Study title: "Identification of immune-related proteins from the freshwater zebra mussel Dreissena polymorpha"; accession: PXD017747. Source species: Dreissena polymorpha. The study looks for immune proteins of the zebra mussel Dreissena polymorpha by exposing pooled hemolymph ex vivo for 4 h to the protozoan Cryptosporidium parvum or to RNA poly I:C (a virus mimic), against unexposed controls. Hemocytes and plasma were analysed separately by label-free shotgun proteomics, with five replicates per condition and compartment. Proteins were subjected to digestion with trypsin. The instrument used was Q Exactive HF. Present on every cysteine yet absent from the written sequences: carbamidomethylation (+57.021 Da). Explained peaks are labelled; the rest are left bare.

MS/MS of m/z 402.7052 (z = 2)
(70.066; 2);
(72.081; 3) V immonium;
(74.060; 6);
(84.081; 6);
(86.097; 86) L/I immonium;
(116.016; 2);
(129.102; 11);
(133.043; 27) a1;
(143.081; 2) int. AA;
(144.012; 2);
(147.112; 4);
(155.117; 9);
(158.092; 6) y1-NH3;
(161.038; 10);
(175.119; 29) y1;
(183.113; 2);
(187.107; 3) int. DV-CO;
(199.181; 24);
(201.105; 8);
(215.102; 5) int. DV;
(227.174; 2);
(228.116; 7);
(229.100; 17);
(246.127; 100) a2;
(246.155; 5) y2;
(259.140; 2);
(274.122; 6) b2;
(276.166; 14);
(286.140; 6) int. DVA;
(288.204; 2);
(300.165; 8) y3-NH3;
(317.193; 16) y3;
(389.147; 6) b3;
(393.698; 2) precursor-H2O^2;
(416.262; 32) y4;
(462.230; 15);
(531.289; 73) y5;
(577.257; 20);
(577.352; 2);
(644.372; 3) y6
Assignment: CIDVAAR
Estimated probability: 99%
Mods: only the fixed ones | Chemical formula: C32H57N11O11S | Calculated mass: 803.3960 Da | Precursor error: -0.2 ppm | Protein match: C-type lectin domain-containing protein (DPMN_160542, A0A9D4ENN9) | Residues: 326-332